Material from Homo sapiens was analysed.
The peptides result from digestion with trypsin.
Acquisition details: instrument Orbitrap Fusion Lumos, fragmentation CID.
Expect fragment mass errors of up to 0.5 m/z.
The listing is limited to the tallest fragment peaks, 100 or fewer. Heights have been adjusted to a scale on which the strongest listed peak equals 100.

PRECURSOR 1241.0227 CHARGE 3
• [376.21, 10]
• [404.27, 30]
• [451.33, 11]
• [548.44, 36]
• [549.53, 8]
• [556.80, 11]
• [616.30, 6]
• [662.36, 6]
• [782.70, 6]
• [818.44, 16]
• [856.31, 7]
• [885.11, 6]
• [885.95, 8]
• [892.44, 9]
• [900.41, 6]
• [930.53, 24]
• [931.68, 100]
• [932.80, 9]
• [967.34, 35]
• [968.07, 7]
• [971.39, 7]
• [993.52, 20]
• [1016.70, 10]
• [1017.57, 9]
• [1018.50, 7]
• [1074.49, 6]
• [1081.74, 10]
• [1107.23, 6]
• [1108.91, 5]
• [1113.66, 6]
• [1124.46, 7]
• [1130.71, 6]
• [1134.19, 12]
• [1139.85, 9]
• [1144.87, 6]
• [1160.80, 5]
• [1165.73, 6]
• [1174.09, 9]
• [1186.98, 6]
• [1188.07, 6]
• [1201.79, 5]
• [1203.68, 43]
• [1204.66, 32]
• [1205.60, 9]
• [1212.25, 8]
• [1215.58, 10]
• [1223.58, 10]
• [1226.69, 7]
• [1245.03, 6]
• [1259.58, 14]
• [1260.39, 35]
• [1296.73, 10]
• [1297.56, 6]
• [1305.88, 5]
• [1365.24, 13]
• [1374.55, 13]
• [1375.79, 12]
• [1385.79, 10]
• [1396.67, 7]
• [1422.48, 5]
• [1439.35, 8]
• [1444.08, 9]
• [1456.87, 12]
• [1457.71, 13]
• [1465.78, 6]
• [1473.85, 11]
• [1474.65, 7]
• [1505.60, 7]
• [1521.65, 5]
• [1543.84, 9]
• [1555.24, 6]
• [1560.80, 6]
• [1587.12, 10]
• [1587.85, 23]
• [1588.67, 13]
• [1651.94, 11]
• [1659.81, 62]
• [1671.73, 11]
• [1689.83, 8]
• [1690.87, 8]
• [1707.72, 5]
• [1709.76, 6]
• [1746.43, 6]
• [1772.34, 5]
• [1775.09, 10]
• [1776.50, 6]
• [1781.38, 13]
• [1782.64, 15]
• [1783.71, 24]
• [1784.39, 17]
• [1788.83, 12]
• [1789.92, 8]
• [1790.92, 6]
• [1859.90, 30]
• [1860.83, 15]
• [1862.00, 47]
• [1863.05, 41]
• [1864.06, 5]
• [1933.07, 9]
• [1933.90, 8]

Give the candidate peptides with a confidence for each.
{"(tmtpro)-VPDTNVSLEDVSEVAPEK(tmtpro)PITTENPK(tmtpro)": "99%"}

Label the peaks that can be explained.
931.68 y11++; 1659.81 y25++; 1862.00 y11; 1203.68 y8; 1863.05 y11 13C; 548.44 y2; 967.34 y12++; 1204.66 y8 13C; 404.27 b1; 1859.90 b15; 930.53 b6; 993.52 y6; 818.44 y9++; 1860.83 b15 13C; 1259.58 b9 or b18++; 1374.55 b10; 1365.24 b20++; 1456.87 b22-H2O++; 1788.83 b14; 1473.85 b11; 451.33 y1; 1587.12 b24++; 1016.70 y13++; 376.21 a1; 1543.84 b12-NH3; 1933.07 y12; 1174.09 y16++; 892.44 y5; 1689.83 b13; 1933.90 y12 13C; 1690.87 b13 13C; 549.53 y2 13C; 1789.92 b14 13C; 885.95 b14-H2O++; 1465.78 b22++; 616.30 b3; 1560.80 b12; 1130.71 b8; 662.36 y3; 1113.66 b8-NH3

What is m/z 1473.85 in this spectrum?
Ion: b11. m/z: 1473.85. Corresponds to the first 11 residues (VPDTNVSLEDV), charge 1+.